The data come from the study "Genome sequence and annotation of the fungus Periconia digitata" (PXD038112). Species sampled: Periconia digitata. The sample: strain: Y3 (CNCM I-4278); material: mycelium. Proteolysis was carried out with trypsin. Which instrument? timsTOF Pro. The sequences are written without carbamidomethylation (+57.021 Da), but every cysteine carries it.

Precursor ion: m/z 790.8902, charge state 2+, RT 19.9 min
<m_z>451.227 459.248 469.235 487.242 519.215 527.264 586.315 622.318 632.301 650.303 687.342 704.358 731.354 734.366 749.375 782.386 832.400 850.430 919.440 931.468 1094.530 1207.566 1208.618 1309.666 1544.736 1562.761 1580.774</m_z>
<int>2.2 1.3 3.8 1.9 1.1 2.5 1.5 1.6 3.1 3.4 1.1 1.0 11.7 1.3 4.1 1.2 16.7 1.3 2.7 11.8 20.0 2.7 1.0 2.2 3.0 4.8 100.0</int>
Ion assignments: 527.264 y5, 731.354 y7, 832.400 y8, 931.468 y9, 1094.530 y10, 749.375 b8, 850.430 b9, 469.235 b6-18, 632.301 b7-18, 1580.774 p
Putative peptide: GGGTTLYVTGFGHGTR (prob. 90%)
PTMs: none | Elemental formula: C69H105N21O22 | Matched intensity: 84% | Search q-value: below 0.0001 | Organism: Periconia digitata | Neutral mass: 1579.766 Da | Order not fixed by the main ion series: G1-L6, G10-F11, G12-R16